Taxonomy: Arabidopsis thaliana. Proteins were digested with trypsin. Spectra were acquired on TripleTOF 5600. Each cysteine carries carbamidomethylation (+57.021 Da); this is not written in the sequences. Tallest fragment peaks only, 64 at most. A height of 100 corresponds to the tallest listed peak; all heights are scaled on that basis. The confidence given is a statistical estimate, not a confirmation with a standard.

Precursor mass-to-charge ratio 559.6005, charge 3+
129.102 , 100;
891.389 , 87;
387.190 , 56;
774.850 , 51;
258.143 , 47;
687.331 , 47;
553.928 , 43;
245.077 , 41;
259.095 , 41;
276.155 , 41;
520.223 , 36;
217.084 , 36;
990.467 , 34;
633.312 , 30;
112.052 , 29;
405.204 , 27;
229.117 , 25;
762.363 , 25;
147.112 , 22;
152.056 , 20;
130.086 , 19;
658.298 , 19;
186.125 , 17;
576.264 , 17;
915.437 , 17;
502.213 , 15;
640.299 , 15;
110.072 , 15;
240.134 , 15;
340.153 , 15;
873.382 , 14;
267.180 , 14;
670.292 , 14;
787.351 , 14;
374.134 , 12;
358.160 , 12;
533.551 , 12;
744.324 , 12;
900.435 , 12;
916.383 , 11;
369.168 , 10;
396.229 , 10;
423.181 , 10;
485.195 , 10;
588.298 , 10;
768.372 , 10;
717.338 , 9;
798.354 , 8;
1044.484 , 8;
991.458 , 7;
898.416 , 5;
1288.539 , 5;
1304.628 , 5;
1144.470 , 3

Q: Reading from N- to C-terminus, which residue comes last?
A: That is lysine (K).

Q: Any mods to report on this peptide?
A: No reportable modification.

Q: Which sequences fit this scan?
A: {"KDEEGKVEEIDEEK": 0.99}

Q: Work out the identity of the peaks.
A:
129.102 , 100 y1-H2O+;
891.389 , 87 y7+;
387.190 , 56 y3-H2O+;
774.850 , 51 y13++;
258.143 , 47 y2-H2O+;
687.331 , 47 b6+;
553.928 , 43 p-NH3+++;
245.077 , 41 internal DE;
259.095 , 41 internal EE;
276.155 , 41 y2+;
520.223 , 36 y4+;
217.084 , 36 internal DE-CO;
990.467 , 34 y8+;
633.312 , 30 y5+;
112.052 , 29 none;
405.204 , 27 y3+;
229.117 , 25 internal VE;
762.363 , 25 y6+;
147.112 , 22 y1+;
152.056 , 20 none;
130.086 , 19 y1-NH3+;
658.298 , 19 none;
186.125 , 17 internal GK;
576.264 , 17 none;
915.437 , 17 b8+;
502.213 , 15 b4+;
640.299 , 15 none;
110.072 , 15 none;
240.134 , 15 none;
340.153 , 15 internal VEE-H2O;
873.382 , 14 y7-H2O+;
267.180 , 14 none;
670.292 , 14 b6-NH3+;
787.351 , 14 none;
374.134 , 12 none;
358.160 , 12 internal VEE;
533.551 , 12 none;
744.324 , 12 none;
900.435 , 12 none;
916.383 , 11 none;
369.168 , 10 none;
396.229 , 10 none;
423.181 , 10 none;
485.195 , 10 b4-NH3+;
588.298 , 10 y10++;
768.372 , 10 none;
717.338 , 9 y12++;
798.354 , 8 none;
1044.484 , 8 b9+;
991.458 , 7 none;
898.416 , 5 b8-NH3+;
1288.539 , 5 none;
1304.628 , 5 y11+;
1144.470 , 3 none

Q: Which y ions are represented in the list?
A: y1, y2, y3, y4, y5, y6, y7, y8, y10, y11, y12 and y13.

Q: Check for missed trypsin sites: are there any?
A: Uncut after K1 and K6; total 2.

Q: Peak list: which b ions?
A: b4, b6, b8 and b9.